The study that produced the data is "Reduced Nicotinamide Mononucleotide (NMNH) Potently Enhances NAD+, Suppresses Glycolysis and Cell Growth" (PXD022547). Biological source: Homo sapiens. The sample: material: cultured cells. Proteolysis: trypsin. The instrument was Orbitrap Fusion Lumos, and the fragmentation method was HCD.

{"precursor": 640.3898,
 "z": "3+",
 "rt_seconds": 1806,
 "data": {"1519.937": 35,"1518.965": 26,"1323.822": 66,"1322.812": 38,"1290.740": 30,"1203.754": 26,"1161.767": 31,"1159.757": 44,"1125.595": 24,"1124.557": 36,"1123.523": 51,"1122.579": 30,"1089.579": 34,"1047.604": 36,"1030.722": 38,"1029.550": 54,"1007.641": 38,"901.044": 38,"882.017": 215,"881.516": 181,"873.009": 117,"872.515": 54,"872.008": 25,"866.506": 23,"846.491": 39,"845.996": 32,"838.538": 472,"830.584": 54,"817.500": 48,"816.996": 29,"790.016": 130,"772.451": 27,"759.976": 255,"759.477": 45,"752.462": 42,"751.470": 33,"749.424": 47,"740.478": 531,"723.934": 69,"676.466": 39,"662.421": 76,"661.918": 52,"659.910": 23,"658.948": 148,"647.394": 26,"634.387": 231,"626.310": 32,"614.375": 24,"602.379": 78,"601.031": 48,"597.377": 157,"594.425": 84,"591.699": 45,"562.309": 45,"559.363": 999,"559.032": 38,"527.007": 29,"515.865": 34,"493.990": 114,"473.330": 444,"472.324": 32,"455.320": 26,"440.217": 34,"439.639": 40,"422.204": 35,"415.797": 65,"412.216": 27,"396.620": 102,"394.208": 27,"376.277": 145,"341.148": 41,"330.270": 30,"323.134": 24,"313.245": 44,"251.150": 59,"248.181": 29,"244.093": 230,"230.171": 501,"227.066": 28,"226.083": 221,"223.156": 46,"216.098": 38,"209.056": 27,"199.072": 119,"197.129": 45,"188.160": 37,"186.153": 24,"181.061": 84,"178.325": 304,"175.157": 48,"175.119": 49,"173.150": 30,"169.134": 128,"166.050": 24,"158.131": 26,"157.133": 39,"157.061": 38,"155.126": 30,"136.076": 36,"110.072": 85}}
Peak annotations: 376.277 [y1 +K[TMT6plex]]; 473.330 [y2 +P]; 830.584 [y3 +K[TMT6plex]]; 415.797 [y3 2+]; 594.425 [y4 2+ +K[TMT6plex]]; 658.948 [y5 2+ +E]; 740.478 [y6 2+ +Y]; 790.016 [y7 2+ +V]; 838.538 [y8 2+ +P]; 559.363 [y8 3+]; 597.377 [y9 3+ +N]; 244.093 [b2 +EN]; 341.148 [b3 +P]; 440.217 [b4 +V]; 1089.579 [b7 +YEK[TMT6plex]]; 772.451 [b9 2+ +K[TMT6plex]P]; 455.320 [y2-H2O]; 226.083 [b2-H2O]; 227.066 [b2-NH3]; 323.134 [b3-H2O]; 422.204 [b4-H2O]; 216.098 [a2]; 634.387 [p-H2O 3+]; 846.491 [PVYEK[TMT6plex] internal]; 1203.754 [PVYEK[TMT6plex]K[TMT6plex] internal]; 136.076 [imm Y]; 230.171 [cleaved tag]
Candidate sequences:
1) ENPVYEK[TMT6plex]K[TMT6plex]PK[TMT6plex] | 0.99
PTMs: a TMT 6/10/11-plex tag on K7, a TMT 6/10/11-plex tag on K8 and a TMT 6/10/11-plex tag on K10
Monoisotopic mass: 1918.1496 Da
Error: -1.1 ppm
Matched intensity: 54%
Bond coverage: 9 of 9
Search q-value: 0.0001
Species: Homo sapiens
Residues the ladder does not order: none